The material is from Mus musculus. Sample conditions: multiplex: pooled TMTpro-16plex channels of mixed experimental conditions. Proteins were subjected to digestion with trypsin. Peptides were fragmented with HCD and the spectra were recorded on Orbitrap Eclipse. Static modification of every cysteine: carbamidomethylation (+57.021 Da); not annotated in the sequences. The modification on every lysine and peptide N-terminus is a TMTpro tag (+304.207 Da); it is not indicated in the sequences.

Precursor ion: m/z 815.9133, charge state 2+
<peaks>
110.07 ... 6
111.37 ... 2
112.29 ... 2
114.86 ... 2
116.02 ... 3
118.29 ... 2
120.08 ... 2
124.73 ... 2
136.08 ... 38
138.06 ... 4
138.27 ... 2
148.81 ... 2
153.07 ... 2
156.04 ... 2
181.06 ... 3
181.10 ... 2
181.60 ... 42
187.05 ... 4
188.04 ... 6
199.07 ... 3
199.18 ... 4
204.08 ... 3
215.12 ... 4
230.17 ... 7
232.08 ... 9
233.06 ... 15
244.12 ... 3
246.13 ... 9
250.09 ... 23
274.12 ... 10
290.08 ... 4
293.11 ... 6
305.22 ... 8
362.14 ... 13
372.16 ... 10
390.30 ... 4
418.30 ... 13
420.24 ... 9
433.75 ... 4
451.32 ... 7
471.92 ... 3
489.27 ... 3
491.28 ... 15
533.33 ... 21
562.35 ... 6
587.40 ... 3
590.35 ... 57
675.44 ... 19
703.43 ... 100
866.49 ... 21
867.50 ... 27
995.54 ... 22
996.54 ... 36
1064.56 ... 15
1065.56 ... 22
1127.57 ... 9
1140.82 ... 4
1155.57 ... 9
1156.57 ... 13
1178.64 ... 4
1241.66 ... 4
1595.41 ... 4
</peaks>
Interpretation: LDGLYECILCA
Estimated confidence: 99%
PTMs: only the fixed ones | Formula: C65[13C]7H116N14[15N]2O22S2 | Theoretical neutral mass: 1629.8067 Da | Bonds covered: 8 of 10 | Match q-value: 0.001 | Protein's organism: Mus musculus | Specificity: one end was not made by the enzyme | Residues whose order the peaks leave open: C10-A11
Marked peaks:
m/z 250.09: y2+
m/z 418.30: b1+
m/z 533.33: b2+
m/z 590.35: b3+
m/z 703.43: b4+
m/z 866.49: b5+
m/z 995.54: b6+
m/z 1155.57: b7+
m/z 232.08: y2-H2O+
m/z 390.30: a1+
m/z 562.35: a3+
m/z 675.44: a4+
m/z 1127.57: a7+
m/z 246.13: int. CI-CO
m/z 274.12: int. CI
m/z 290.08: int. EC
m/z 293.11: int. YE
m/z 136.08: imm Y
m/z 305.22: whole tag
m/z 1156.57: b7+ 13C